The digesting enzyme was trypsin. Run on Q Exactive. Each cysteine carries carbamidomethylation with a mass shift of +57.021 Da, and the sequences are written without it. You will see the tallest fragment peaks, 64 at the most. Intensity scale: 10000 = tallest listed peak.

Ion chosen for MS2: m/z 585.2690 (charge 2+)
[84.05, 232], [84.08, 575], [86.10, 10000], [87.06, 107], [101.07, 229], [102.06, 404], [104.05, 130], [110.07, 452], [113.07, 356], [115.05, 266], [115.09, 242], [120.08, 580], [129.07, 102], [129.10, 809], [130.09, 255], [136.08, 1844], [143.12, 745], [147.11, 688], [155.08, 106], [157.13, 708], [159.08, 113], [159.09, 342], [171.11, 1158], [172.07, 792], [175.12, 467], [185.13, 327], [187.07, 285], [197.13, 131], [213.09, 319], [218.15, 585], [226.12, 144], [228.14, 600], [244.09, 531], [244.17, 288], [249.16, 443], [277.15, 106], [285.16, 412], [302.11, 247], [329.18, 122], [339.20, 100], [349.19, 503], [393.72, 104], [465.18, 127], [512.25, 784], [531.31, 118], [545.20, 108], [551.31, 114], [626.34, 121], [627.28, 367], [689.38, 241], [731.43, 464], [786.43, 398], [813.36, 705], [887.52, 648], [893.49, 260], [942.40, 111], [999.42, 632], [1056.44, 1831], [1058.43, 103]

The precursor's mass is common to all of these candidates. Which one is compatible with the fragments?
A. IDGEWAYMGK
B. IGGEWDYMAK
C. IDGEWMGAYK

Choice B (IGGEWDYMAK). b and y ions matched to peaks: 2 for A, 11 for B and 2 for C.

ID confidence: high, 99%
Ion assignments: y1 at 147.11; y2 at 218.15; y3 at 349.19; y4 at 512.25; y5 at 627.28; y6 at 813.36; y7 at 942.40; y8 at 999.42; y9 at 1056.44; b2 at 171.11; b3 at 228.14; y1-H2O at 129.10; y1-NH3 at 130.09; a2 at 143.12; internal-GG-CO at 87.06; internal-GG at 115.05; internal-GE-CO at 159.08; internal-GE at 187.07; internal-GGE at 244.09; internal-WD at 302.11; internal-WDY at 465.18; imm. E-H2O at 84.05; imm. K-NH3 at 84.08; imm. L/I at 86.10; imm. E at 102.06; imm. M at 104.05; imm. Y at 136.08; imm. W at 159.09